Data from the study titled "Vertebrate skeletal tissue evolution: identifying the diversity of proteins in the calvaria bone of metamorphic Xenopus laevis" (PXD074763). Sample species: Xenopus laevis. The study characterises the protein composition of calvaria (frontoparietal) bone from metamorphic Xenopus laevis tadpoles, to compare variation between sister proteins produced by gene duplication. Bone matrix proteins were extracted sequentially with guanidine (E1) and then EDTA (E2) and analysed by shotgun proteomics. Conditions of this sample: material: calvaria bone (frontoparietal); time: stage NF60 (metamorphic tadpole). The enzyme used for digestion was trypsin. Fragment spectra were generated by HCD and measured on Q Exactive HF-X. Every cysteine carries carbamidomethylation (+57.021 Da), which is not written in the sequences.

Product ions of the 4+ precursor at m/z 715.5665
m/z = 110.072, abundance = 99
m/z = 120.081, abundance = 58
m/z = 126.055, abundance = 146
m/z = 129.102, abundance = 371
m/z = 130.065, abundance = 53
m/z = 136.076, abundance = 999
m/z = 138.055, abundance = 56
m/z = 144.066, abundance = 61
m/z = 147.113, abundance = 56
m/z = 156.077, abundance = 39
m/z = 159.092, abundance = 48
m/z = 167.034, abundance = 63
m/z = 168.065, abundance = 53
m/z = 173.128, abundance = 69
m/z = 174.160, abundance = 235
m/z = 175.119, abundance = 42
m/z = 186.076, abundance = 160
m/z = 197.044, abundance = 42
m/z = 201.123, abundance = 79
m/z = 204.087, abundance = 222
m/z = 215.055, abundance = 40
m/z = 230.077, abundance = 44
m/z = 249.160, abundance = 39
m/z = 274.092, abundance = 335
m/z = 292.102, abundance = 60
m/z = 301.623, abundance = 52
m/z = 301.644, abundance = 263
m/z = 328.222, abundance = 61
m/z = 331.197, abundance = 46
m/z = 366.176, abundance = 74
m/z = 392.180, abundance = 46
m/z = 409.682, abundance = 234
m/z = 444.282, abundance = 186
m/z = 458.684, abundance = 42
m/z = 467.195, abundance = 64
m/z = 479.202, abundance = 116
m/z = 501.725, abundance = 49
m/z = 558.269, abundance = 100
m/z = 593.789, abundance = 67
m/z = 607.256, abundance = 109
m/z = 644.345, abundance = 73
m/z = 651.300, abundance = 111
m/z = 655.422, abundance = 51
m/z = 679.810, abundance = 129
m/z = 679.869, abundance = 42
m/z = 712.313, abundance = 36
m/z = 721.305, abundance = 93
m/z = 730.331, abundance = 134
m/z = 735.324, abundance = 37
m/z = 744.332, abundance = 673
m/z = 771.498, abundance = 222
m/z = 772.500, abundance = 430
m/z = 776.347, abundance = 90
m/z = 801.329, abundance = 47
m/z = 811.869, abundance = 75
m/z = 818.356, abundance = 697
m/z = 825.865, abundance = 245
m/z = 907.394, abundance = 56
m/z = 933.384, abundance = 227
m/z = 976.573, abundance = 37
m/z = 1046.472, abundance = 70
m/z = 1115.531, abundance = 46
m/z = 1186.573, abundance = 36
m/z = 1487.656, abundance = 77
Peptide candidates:
  DLHLCHPELADGEYYIDPNQGCSR (confidence 99%)
Calculated monoisotopic mass: 2858.2388 Da; Precursor error: -0.7 ppm; Matched intensity: 55%; Bond coverage: 16 of 23; Protein: Collagen alpha-1(V) chain isoform X2 (col5a1.L, A0A8J1LHZ2); Order taken from the database: D1-H3, L4-H6, P7-E8, G21-S23
Ions assigned: 110.07 immonium H; 136.08 immonium Y; 175.12 y1; 201.12 a2; 366.18 b3; 392.18 internal-YID; 409.68 y7(2+); 458.68 y8-NH3(2+); 467.20 y8(2+); 479.20 y4; 501.73 b8(2+); 558.27 b9(2+); 593.79 b10(2+); 607.26 y5; 651.30 b11(2+); 679.81 b12(2+); 721.31 y6; 735.32 b13-H2O(2+); 744.33 b13(2+); 776.35 b6; 801.33 y7-NH3; 818.36 y7; 825.87 b14(2+); 907.39 b15(2+); 933.38 y8; 1046.47 y9; 1115.53 b9; 1186.57 b10; 1487.66 b13